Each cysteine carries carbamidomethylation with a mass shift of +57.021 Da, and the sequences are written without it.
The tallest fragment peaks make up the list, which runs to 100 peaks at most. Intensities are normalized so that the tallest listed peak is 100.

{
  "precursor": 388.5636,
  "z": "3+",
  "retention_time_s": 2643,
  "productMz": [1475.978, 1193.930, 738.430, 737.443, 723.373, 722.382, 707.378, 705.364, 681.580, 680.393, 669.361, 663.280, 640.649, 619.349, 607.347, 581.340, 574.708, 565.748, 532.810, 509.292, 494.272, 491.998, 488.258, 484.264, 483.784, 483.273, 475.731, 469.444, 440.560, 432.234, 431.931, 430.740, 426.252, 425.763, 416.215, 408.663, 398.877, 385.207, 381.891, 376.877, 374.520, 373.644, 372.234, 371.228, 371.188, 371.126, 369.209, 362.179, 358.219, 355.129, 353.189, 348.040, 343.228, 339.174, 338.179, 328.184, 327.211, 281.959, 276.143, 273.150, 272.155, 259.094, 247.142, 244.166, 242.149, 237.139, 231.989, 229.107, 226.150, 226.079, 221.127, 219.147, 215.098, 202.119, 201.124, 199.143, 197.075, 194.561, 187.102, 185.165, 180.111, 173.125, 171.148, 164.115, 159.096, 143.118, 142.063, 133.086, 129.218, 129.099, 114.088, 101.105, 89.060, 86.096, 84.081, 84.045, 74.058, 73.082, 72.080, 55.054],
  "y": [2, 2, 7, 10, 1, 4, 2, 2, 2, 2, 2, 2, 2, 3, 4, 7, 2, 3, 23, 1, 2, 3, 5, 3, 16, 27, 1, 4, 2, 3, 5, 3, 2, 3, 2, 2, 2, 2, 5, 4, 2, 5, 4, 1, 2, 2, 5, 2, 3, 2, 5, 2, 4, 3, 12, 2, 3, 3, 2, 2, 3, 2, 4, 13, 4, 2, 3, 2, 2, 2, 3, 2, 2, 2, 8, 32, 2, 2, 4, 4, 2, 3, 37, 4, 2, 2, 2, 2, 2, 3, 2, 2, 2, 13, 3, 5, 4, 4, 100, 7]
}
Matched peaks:
72.080 → Imm-V
73.082 → Imm-V iso1
84.081 → Imm-K-NH3
86.096 → Imm-L/I
171.148 → a2
199.143 → b2
201.124 → int VT
244.166 → y2
328.184 → int VDL
343.228 → y3
371.228 → int LGVT
385.207 → int VDLG
425.763 → y8++
483.273 → y9++
509.292 → b10++
532.810 → y10++
581.340 → y5
737.443 → y7
Proposed sequence: VVDLGVTHVPK
Assignment confidence: 99%
Mods: none; Formula: C53H90N14O15; Share of listed intensity explained: 53%; Backbone bonds with an ion: 8 of 10; Observed mass: 1162.669 Da; Residues the ladder does not order: G5-V6, T7-H8

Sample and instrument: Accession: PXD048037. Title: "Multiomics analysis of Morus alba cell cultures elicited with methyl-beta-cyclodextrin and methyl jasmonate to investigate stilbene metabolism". Sample organism: Morus alba. Sample conditions: material: suspension culture cells; extract: total protein, phenol extraction, tryptic digest. Proteins were cut into peptides with trypsin. Measured on 6550 iFunnel Q-TOF LC/MS (CID).